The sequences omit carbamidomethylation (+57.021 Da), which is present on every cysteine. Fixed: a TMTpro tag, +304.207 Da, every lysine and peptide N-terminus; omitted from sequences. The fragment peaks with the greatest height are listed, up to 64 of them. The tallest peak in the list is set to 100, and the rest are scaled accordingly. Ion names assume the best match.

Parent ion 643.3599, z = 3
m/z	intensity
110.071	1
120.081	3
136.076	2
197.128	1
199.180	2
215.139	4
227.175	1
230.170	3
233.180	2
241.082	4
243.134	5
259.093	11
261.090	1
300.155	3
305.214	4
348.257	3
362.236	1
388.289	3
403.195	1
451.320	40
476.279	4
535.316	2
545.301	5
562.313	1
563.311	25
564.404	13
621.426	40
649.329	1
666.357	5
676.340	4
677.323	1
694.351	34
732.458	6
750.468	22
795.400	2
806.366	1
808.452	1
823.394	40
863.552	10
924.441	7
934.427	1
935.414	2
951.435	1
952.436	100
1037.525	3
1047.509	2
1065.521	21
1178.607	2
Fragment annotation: 199.180 internal IL-CO, 215.139 internal EI-CO, 227.175 internal IL, 241.082 internal EE-H2O, 243.134 internal EI, 259.093 internal EE, 261.090 internal ME, 300.155 internal LEG, 305.214 cleaved tag, 362.236 b1, 451.320 y1, 476.279 b2, 535.316 a3, 545.301 b3-H2O, 563.311 b3, 564.404 y2, 621.426 y3, 666.357 a4, 676.340 b4-H2O, 677.323 b4-NH3, 694.351 b4, 732.458 y4-H2O, 750.468 y4, 795.400 a5, 806.366 b5-NH3, 823.394 b5, 863.552 y5, 924.441 a6, 934.427 b6-H2O, 935.414 b6-NH3, 952.436 b6, 1037.525 a7, 1047.509 b7-H2O, 1065.521 b7, 1178.607 b8
Best candidate: GNSMEEILEGLK (prob. 99%)
Mods: only the fixed ones; Intensity explained: 95%; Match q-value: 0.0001

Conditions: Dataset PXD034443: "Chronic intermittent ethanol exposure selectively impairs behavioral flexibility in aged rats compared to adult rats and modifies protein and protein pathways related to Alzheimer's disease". The sample was obtained from Rattus norvegicus. Experimental condition: material: hippocampus; time: aged (70 weeks old at start); tmt mix: ethanol gavage and water gavage rats; fraction: 3. Digestion enzyme: trypsin. Mass spectrometer used: Q Exactive HF.